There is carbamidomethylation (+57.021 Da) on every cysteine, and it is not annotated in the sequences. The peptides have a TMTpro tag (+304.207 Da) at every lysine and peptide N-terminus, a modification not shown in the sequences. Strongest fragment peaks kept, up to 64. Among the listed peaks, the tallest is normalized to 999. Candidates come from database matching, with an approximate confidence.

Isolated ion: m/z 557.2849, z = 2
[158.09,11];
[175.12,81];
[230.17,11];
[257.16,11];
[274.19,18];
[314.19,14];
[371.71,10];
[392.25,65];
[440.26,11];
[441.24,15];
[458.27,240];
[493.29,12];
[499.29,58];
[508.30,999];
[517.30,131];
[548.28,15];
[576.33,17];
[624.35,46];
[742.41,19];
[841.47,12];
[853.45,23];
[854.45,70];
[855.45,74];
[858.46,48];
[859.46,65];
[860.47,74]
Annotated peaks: y1+ (175.12), y2+ (274.19), y4+ (458.27), b1+ (392.25), y1-NH3+ (158.09), y2-NH3+ (257.16), y4-H2O+ (440.26), y4-NH3+ (441.24), y6-H3PO4+ (624.35), b5-H3PO4+ (742.41), b6-H3PO4+ (841.47), parent-H3PO4++ (508.30), parent-H2O++ (548.28)
Leading candidate: SPS[Phospho]PSVR
Certainty: very likely, 95%
Chemical formula: C38[13C]7H78N11[15N]2O17P
Calculated monoisotopic mass: 1112.5552 Da
Error: +0.1 ppm
Bonds covered: 4 of 6
Neutral mass: 1112.555 Da
Order not fixed by the main ion series: P2-S3, P4-S5

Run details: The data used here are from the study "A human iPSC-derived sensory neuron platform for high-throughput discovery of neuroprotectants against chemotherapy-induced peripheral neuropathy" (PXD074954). The sample material stems from Homo sapiens. Sample details: run type: fraction series; extract: Fe-NTA phosphopeptide enrichment; fraction: 9. The proteins underwent trypsin digestion. The measurements used Orbitrap Ascend as the mass spectrometer and HCD for fragmentation.